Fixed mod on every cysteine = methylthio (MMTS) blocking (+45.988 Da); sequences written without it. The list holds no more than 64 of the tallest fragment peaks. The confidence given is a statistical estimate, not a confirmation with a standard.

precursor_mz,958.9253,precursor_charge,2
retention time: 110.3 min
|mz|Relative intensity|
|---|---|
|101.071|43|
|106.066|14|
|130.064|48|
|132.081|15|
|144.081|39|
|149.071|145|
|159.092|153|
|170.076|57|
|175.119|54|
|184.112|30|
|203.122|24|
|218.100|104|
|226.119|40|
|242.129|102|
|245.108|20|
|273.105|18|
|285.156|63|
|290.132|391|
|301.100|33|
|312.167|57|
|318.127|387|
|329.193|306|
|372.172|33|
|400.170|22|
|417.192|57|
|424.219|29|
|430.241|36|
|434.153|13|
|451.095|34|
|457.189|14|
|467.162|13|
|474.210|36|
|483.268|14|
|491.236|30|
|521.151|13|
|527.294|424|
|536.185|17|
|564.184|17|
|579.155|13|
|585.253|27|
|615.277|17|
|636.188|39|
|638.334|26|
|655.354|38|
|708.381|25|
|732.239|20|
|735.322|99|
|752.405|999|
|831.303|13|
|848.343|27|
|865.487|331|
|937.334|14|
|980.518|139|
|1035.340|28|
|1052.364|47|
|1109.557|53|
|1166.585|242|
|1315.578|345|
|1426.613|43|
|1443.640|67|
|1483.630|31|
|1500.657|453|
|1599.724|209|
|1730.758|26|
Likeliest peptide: WMVGQCGEDIPQPTPGR (99%)
Precursor mass error: -1.0 ppm
Cleavages seen: 15 of 16
Source protein: Transgelin (TAGLN2, A0A8V1ALH2)
Position in protein: 127-143
Organism: Gallus gallus
Observed mass: 1915.836 Da
Stretches of unproven order: P15-G16
Fragment assignments: 101.071 = imm Q | 159.092 = imm W | 175.119 = y1 | 226.119 = internal PQ | 285.156 = internal VGQ | 290.132 = a2 | 312.167 = y3-NH3 | 318.127 = b2 | 329.193 = y3 | 417.192 = b3 | 424.219 = internal PQPT | 430.241 = y4 | 434.153 = internal VGQC | 451.095 = internal CGED | 527.294 = y5 | 585.253 = b5-NH3 | 655.354 = y6 | 752.405 = y7 | 865.487 = y8 | 937.334 = b8 | 980.518 = y9 | 1035.340 = b9-NH3 | 1052.364 = b9 | 1109.557 = y10 | 1166.585 = y11 | 1315.578 = y12 | 1426.613 = y13-NH3 | 1443.640 = y13 | 1483.630 = y14-NH3 | 1500.657 = y14 | 1599.724 = y15 | 1730.758 = y16

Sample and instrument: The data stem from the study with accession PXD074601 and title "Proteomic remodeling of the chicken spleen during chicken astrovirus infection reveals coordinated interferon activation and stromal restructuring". Sample source (organism): Gallus gallus. The sample: strain: specific-pathogen-free White Leghorn; material: spleen; time: 4 days post-infection. Proteolysis: trypsin. The peptides were measured on Q Exactive.